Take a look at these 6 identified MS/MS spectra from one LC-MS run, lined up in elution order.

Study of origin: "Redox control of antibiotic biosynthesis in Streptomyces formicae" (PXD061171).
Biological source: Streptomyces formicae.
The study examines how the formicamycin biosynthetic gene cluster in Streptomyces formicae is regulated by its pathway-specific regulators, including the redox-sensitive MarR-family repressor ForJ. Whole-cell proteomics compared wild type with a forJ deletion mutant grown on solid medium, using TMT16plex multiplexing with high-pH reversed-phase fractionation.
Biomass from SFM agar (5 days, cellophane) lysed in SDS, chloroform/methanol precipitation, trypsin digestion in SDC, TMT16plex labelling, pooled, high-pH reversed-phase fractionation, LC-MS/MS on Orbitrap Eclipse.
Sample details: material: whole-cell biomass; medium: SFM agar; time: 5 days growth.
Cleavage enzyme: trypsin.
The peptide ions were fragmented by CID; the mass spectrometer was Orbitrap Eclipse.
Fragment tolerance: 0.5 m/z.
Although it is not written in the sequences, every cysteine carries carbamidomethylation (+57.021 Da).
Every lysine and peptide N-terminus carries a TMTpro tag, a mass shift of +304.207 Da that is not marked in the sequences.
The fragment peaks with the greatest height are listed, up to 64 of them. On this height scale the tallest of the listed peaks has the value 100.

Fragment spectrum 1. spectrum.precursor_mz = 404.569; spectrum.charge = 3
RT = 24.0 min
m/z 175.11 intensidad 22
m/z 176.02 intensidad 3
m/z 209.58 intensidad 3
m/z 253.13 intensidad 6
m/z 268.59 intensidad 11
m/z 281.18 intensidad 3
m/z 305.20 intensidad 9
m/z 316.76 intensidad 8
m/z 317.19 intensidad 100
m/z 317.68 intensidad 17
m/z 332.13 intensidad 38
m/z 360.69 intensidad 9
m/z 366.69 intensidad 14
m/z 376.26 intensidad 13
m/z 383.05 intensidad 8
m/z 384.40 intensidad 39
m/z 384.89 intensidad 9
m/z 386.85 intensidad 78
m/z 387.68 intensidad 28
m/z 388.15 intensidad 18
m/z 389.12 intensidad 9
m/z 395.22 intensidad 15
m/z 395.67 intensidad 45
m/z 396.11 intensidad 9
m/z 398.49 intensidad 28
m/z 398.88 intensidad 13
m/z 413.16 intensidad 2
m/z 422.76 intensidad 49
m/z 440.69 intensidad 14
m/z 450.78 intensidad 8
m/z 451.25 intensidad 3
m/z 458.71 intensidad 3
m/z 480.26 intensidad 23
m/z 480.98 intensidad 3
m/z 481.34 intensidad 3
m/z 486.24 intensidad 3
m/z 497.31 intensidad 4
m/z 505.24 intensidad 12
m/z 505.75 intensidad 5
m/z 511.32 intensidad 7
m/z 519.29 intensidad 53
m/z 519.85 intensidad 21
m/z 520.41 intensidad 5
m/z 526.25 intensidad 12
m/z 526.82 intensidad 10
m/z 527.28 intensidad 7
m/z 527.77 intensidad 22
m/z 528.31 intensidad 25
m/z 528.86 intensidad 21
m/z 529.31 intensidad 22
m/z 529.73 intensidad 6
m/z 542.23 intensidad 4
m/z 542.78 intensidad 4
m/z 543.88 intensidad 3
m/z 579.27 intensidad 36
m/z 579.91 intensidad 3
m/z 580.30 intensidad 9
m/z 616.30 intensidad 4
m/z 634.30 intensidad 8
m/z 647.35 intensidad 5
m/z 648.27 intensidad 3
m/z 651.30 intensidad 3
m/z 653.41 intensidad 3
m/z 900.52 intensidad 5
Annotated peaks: y(1) +R at 175.11, y(4) +PAH at 480.26, y(5) +V at 579.27, y(7)²⁺ +GD at 376.26, b(3)²⁺ +RGD at 317.19, b(4)²⁺ +V at 366.69, b(6) +PA at 900.52, b(6)²⁺ at 450.78, b(7)²⁺ +H at 519.29, b(3)-NH3 at 616.30, parent-H2O³⁺ at 398.88
Best hit: RGDVPAHR (99%)
Share of listed intensity explained: 29%
Source protein: 1,4-alpha-glucan branching enzyme GlgB (glgB, A0A291QGH9)
Measured neutral mass: 1210.685 Da
Order taken from the database: G2-D3, P5-A6

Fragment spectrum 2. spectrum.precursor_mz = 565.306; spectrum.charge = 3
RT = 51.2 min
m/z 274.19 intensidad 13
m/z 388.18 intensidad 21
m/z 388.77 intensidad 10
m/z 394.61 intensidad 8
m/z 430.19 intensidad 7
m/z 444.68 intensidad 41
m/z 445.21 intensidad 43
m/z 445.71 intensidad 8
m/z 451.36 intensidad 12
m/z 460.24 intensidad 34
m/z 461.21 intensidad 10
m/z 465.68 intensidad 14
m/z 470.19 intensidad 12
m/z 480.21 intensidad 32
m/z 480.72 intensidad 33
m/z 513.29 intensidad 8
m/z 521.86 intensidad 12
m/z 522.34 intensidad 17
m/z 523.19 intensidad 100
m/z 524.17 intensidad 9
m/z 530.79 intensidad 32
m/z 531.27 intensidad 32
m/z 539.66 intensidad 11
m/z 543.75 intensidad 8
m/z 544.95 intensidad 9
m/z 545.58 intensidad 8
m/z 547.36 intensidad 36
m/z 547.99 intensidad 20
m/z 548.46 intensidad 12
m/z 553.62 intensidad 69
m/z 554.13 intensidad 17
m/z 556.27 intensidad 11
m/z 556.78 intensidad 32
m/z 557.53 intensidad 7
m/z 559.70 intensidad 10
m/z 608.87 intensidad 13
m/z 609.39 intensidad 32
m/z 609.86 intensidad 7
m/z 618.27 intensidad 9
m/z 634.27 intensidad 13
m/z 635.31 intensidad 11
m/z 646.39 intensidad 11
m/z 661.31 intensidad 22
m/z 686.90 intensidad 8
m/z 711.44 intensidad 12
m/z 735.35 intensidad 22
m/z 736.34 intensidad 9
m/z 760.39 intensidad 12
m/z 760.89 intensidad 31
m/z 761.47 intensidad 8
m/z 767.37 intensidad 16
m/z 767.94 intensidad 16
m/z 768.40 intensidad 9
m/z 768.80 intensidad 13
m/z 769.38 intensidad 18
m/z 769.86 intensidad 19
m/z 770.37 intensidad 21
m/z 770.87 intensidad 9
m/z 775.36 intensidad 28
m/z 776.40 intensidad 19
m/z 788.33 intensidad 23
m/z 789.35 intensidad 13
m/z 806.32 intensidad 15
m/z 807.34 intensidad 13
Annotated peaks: y(2) +VR at 274.19, y(4) +GE at 460.24, y(5) +S at 547.36, y(6) +S at 634.27, y(7) +T at 735.35, y(8) +A at 806.32, b(6) at 775.36, b(7)²⁺ +I at 445.21, b(8)²⁺ +A at 480.72, b(9)²⁺ +T at 531.27, b(14)²⁺ at 760.89, b(5) or b(12)²⁺ at 646.39, y(4) isotope at 461.21, y(7) isotope at 736.34
Best hit: AAGAAEIATSSGEVR (99%)
Share of listed intensity explained: 27%
Source protein: DUF4097 domain-containing protein (KY5_5708, A0A291QGT9)
Measured neutral mass: 1692.896 Da
Order taken from the database: A1-E6, G12-E13

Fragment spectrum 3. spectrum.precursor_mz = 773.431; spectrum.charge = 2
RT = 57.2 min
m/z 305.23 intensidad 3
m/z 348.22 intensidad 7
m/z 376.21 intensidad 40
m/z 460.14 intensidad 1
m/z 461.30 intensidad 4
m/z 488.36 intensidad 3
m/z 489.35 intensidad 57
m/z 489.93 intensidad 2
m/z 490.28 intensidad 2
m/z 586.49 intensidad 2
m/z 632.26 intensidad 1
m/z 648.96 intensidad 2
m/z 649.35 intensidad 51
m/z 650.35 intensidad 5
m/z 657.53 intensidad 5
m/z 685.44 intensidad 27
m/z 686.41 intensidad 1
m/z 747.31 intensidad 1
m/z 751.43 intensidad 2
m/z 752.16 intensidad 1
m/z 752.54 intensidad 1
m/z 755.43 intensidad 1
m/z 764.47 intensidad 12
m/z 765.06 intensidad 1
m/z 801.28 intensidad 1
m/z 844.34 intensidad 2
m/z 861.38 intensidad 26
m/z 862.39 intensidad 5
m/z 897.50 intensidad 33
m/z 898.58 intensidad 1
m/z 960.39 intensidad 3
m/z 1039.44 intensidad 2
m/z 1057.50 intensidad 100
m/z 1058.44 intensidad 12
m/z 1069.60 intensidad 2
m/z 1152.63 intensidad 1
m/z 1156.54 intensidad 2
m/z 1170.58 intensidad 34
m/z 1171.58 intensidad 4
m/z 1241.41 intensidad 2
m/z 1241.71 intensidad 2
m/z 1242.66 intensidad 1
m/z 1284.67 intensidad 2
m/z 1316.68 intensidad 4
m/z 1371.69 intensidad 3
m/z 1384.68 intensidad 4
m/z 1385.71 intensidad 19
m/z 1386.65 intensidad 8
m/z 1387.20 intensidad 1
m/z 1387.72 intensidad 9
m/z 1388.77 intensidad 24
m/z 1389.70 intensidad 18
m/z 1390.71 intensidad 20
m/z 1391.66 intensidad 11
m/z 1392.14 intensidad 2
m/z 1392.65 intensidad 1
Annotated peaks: y(6) at 649.35, y(8) +PD at 861.38, y(9) +V at 960.39, y(10) +P at 1057.50, y(11) +L at 1170.58, b(1) +A at 376.21, b(2) +L at 489.35, b(4) +PV at 685.44, b(6) +PD at 897.50, b(8) +TA at 1069.60, b(10) +SQ at 1284.67, b(11) +S at 1371.69, y(8)-NH3 at 844.34, y(10)-H2O at 1039.44, a(1) at 348.22, a(2) at 461.30, a(4) at 657.53, y(6) isotope at 650.35, b(4) isotope at 686.41, y(8) isotope at 862.39, b(6) isotope at 898.58, y(10) isotope at 1058.44, y(11) isotope at 1171.58
Best hit: ALPVPDTASQSR (99%)
Share of listed intensity explained: 72%
Source protein: Aspartate--tRNA ligase (aspS, A0A291QBJ1)
Measured neutral mass: 1544.847 Da
Order taken from the database: P5-D6, T7-A8, S9-Q10

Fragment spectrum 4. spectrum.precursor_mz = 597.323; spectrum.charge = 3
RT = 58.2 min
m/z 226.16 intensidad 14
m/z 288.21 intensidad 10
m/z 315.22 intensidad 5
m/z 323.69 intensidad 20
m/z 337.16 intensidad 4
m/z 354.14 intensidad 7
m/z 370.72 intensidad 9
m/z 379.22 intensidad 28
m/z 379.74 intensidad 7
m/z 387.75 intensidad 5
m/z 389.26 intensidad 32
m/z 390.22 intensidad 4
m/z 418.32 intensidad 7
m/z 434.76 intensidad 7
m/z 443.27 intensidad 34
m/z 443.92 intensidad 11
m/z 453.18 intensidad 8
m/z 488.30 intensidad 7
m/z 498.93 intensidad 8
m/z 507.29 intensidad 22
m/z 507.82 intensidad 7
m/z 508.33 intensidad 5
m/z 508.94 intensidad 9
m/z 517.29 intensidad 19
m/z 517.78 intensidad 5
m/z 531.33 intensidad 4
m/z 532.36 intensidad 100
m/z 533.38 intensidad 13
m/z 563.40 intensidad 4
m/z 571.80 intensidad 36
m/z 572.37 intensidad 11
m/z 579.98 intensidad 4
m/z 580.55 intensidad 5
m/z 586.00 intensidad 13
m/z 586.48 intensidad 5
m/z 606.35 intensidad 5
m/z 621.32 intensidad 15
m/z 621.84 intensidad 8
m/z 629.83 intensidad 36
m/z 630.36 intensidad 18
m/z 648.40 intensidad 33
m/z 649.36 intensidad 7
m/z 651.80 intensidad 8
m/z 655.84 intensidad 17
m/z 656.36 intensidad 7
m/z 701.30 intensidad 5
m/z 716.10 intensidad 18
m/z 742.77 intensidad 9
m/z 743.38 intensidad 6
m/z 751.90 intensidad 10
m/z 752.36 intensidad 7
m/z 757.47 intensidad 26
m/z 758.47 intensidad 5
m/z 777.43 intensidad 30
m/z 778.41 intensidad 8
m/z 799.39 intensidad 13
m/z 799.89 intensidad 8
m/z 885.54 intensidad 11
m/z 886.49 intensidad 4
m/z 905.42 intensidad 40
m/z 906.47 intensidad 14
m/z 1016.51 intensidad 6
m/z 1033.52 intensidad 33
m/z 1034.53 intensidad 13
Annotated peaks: y(2) +LR at 288.21, y(3) +T at 389.26, y(4) +V at 488.30, y(5) +C at 648.40, y(6) +E at 777.43, y(7) +Q at 905.42, y(7)²⁺ at 453.18, y(8) +Q at 1033.52, y(8)²⁺ at 517.29, y(10)²⁺ +PQ at 629.83, b(1) +L at 418.32, b(2) +N at 532.36, b(4) +PQ at 757.47, b(4)²⁺ at 379.22, b(5) +Q at 885.54, b(5)²⁺ at 443.27, b(6)²⁺ +Q at 507.29, b(7)²⁺ +E at 571.80, b(8)²⁺ +C at 651.80, b(9)²⁺ +V at 701.30, b(10)²⁺ +T at 751.90, y(8)-NH3 at 1016.51, b(11)-H2O²⁺ at 799.39, b(2) isotope at 533.38, y(5) isotope at 649.36, b(4) isotope at 758.47, y(6) isotope at 778.41, b(5) isotope at 886.49, y(7) isotope at 906.47, y(8) isotope at 1034.53
Best hit: LNPQQQECVTLR (99%)
Share of listed intensity explained: 68%
Measured neutral mass: 1788.947 Da
Order taken from the database: P3-Q4, L11-R12

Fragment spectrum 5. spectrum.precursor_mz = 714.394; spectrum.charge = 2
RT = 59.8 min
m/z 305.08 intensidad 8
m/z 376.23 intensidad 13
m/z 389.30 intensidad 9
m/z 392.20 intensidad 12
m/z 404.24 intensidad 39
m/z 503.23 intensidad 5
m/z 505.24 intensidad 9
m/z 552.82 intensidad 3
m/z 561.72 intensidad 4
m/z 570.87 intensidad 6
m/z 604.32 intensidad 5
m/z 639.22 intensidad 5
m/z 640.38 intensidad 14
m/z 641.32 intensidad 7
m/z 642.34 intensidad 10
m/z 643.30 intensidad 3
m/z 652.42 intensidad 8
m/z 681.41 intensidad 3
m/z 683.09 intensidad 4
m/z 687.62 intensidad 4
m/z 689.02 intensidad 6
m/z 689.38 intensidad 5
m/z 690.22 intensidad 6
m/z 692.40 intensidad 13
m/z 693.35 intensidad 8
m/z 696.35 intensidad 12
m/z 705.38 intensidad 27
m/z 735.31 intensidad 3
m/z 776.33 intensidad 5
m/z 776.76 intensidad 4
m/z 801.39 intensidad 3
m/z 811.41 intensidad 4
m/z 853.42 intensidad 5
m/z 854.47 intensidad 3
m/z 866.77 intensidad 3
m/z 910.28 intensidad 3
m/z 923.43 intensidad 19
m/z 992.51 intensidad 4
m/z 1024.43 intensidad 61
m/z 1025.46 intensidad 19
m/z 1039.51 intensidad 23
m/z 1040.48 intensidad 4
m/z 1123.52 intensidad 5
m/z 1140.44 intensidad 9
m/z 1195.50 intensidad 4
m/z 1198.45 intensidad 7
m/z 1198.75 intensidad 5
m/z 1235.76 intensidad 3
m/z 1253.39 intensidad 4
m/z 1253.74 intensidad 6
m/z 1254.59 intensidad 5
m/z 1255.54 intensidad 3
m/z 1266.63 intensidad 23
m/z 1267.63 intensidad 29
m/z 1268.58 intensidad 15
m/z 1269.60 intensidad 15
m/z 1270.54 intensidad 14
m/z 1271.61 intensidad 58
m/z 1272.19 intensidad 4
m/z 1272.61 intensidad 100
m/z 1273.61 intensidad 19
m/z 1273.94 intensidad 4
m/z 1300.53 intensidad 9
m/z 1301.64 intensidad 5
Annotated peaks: y(3) +TLR at 389.30, y(7) at 689.38, y(8) +S at 776.33, y(9) +F at 923.43, y(10) +T at 1024.43, b(1) +V at 404.24, b(2) +T at 505.24, b(3) +F at 652.42, b(6) +SGG at 853.42, b(8) +GE at 1039.51, b(9) +T at 1140.44, b(10) +L at 1253.74, b(10)-H2O at 1235.76, a(1) at 376.23, parent-H2O²⁺ at 705.38, b(6) isotope at 854.47, y(10) isotope at 1025.46, b(8) isotope at 1040.48, b(10) isotope at 1254.59
Best hit: VTFSGGGETLR (99%)
Share of listed intensity explained: 36%
Source protein: Lipoprotein (KY5_1835c, A0A291Q5U3)
Measured neutral mass: 1426.773 Da
Order taken from the database: G7-E8

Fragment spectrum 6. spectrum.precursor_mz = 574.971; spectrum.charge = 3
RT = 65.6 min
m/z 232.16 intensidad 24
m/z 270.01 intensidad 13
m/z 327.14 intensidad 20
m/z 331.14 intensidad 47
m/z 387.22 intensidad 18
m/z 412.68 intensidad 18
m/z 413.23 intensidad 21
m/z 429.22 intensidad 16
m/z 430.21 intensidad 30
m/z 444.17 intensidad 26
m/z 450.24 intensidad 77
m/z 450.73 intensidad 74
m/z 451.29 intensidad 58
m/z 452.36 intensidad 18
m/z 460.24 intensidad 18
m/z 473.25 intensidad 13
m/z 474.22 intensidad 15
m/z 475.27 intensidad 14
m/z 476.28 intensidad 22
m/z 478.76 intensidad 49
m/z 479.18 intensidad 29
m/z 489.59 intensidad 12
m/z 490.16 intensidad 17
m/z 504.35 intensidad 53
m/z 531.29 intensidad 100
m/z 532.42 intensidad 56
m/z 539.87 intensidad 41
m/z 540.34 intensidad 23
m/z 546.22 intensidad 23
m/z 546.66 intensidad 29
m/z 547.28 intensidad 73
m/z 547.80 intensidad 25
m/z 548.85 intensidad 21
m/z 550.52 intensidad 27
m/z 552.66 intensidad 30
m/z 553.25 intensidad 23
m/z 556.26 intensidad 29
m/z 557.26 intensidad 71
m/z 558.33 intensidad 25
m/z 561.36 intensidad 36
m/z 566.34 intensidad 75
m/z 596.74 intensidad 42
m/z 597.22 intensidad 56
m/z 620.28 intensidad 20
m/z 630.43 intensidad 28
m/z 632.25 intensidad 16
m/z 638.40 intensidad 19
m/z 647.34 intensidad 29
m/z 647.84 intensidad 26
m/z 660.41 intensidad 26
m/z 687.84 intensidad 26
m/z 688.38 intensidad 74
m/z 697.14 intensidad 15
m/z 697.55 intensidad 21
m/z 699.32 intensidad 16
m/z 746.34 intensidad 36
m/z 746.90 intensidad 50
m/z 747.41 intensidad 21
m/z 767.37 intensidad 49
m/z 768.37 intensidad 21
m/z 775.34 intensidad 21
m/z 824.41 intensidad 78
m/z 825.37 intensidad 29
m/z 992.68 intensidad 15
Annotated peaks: y(2) +GR at 232.16, y(3) +V at 331.14, y(4) +V at 430.21, y(5) +T at 531.29, y(6) +V at 630.43, y(9)²⁺ +PGD at 450.24, y(10)²⁺ +G at 478.76, y(11)²⁺ +F at 552.66, b(3) +EAD at 620.28, b(4) +F at 767.37, b(5) +G at 824.41, b(8)²⁺ +PGD at 547.28, b(9)²⁺ +V at 597.22, b(10)²⁺ +T at 647.34, b(11)²⁺ +V at 697.14, b(12)²⁺ +V at 746.34, b(13)²⁺ +G at 775.34, y(4)-NH3 at 413.23, b(10)-H2O²⁺ at 638.40, b(11)-H2O²⁺ at 687.84, b(4) isotope at 768.37, b(5) isotope at 825.37
Best hit: EADFGPGDVTVVGR (99%)
Share of listed intensity explained: 41%
Source protein: Uncharacterized protein (KY5_6033, A0A291QH70)
Measured neutral mass: 1721.891 Da
Order taken from the database: E1-D3, P6-D8